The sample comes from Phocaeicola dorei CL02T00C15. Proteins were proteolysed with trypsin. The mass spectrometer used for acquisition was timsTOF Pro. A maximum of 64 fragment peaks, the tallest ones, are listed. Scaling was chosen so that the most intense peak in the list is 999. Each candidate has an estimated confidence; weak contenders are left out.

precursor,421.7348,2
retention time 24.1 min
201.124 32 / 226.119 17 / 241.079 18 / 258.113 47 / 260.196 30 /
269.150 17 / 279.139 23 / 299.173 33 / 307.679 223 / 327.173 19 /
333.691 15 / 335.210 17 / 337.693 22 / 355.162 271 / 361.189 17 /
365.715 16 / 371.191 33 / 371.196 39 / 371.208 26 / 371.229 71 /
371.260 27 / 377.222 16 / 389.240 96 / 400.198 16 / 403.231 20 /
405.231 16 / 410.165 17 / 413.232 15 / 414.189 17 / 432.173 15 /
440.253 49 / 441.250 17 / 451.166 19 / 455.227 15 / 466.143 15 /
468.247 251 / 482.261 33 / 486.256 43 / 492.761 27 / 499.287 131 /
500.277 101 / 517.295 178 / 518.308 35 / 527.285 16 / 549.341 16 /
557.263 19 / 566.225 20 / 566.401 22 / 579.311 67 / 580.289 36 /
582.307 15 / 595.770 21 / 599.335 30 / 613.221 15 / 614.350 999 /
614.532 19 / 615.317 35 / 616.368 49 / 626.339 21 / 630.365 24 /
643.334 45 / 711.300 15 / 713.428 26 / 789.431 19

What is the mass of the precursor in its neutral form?
841.455 Da, which is the difference m/z − 1.00728 multiplied by 2.

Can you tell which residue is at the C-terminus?
Residue: lysine (K).

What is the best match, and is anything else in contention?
{"EVPQELK": 0.99}

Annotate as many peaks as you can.
mz,ion
201.124,a2
226.119,int(PQ)
260.196,y2
307.679,y5(2+)
355.162,int(PQE)
371.191,int(QEL)
371.229,y3-H2O
389.240,y3
468.247,int(PQEL)
499.287,y4-H2O
517.295,y4
614.350,y5

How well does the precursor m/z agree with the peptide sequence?
Error in ppm: +0.6 (calculated m/z 421.7345).